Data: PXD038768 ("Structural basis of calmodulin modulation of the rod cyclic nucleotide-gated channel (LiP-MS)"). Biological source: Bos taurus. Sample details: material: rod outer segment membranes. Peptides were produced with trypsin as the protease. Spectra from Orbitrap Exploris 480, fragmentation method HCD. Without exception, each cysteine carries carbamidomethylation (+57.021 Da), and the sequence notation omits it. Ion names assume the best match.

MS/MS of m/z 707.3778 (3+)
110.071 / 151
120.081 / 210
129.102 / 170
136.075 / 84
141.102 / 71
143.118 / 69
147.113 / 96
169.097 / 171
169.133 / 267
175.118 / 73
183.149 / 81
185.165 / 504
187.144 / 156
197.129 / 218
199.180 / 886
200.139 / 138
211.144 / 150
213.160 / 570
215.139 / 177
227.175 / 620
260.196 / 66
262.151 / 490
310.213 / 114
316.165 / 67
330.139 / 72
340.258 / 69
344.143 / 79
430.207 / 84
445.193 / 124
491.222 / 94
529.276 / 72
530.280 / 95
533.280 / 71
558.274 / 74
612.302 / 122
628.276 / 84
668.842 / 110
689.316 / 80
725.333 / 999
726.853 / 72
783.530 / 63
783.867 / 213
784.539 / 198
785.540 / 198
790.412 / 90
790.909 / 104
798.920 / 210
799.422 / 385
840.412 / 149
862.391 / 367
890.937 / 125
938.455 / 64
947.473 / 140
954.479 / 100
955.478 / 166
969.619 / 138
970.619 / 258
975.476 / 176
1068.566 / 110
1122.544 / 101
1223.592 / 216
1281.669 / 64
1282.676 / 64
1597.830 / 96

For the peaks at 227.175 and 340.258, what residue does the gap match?
The peaks are 113.083 apart, matching leucine or isoleucine (L/I) with residue mass 113.084.

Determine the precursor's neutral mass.
2119.112 Da, found by subtracting 1.00728 from the m/z and multiplying the difference by 3.

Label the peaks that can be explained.
| m/z | ion |
|---|---|
| 110.071 | immonium H |
| 120.081 | immonium F |
| 175.118 | y1 |
| 187.144 | internal LT-CO |
| 197.129 | internal LT-H2O |
| 199.180 | a2 |
| 215.139 | internal LT |
| 227.175 | b2 |
| 262.151 | y2 |
| 340.258 | b3 |
| 344.143 | internal LDD |
| 445.193 | internal TLDD |
| 491.222 | y5 |
| 612.302 | y11++ |
| 628.276 | y6 |
| 668.842 | y12++ |
| 725.333 | y7 |
| 783.867 | y14++ |
| 840.412 | y15++ |
| 862.391 | y8 |
| 890.937 | y16++ |
| 947.473 | y17++ |
| 975.476 | y9 |
| 1122.544 | y10 |
| 1223.592 | y11 |

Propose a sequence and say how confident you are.
IILTLDDITFLHPHGGN(deam)SR
Match probability: 0.99

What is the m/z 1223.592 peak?
The ion y11 accounts for m/z 1223.592: the last 11 residues (TFLHPHGGNSR), charge 1+.

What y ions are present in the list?
y1, y2, y5, y6, y7, y8, y9, y10, y11, y12, y14, y15, y16 and y17.